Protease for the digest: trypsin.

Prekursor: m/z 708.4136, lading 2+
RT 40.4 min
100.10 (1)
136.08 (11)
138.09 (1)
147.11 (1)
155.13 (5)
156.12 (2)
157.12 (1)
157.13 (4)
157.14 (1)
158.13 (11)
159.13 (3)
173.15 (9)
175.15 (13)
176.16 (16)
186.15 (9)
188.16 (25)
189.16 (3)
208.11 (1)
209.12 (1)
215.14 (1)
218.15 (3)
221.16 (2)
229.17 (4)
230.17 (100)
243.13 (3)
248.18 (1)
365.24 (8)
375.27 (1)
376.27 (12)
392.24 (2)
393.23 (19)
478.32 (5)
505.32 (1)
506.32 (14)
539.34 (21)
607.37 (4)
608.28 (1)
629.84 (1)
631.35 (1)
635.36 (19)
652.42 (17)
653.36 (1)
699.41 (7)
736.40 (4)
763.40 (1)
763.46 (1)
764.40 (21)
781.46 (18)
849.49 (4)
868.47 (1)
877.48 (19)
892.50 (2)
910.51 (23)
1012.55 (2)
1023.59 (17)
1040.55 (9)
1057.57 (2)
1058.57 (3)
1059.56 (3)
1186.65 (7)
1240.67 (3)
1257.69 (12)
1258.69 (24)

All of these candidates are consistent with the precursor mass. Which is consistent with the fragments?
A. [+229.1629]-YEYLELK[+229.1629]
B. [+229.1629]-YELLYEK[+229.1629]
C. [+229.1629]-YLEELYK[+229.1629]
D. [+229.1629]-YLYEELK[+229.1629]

C fits best. In terms of matched b and y ions, the counts are 4 for A, 7 for B, 12 for C and 6 for D.

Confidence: confident
Annotation: 376.27 [y1], 539.34 [y2], 652.42 [y3], 781.46 [y4], 910.51 [y5], 1023.59 [y6], 393.23 [b1], 506.32 [b2], 635.36 [b3], 764.40 [b4], 877.48 [b5], 1040.55 [b6], 763.46 [y4-H2O], 892.50 [y5-H2O], 365.24 [a1], 478.32 [a2], 607.37 [a3], 736.40 [a4], 849.49 [a5], 1012.55 [a6], 699.41 [p-H2O++], 215.14 [internal LE-CO], 243.13 [internal LE], 136.08 [immonium Y], 230.17 [tag ion]